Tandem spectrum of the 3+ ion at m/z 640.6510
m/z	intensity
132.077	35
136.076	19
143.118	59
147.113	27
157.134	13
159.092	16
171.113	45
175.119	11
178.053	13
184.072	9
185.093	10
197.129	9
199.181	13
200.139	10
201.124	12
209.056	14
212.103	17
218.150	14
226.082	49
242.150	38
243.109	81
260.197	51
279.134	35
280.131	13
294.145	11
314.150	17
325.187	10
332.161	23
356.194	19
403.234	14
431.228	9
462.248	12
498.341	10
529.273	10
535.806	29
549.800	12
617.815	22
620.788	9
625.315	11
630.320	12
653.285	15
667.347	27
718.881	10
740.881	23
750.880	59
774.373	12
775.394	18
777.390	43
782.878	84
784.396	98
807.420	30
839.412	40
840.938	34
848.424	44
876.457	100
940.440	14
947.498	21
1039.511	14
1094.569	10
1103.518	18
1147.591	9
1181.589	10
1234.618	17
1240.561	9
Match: NQLPNLHYLM[Oxidation]M[Oxidation]SADLK
How sure: 90%
Next best: none in contention
Elemental formula: C83H134N22O26S2
Calculated monoisotopic mass: 1918.9281 Da
Precursor error: +1.6 ppm
Bonds covered: 7 of 15
Stretches of unproven order: N1-Q2, P4-L6, L9-D14
Identified fragments: immonium Y (136.08); y(1) (147.11); b(2)-NH3 (226.08); b(2) (243.11); y(2) (260.20); int. LPN (325.19); y(6)-NH3++ (332.16); b(3) (356.19); int. PNLH (462.25); y(10)++ (620.79); y(13)-CH4SO++ (750.88); y(13)-NH3++ (774.37); y(13)++ (782.88); y(14)-CH4SO++ (807.42); y(14)++ (839.41); y(8) (940.44); y(9)-CH4SO (1039.51); y(9) (1103.52); y(10) (1240.56)

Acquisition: The sample originates from Saccharomyces cerevisiae. Sample details: treatment: anti-FLAG pull-down (bait Xrn1-FLAG); extract: SDS-PAGE in-gel tryptic digest. Cleavage enzyme: trypsin. Spectra from Q Exactive, fragmentation method HCD.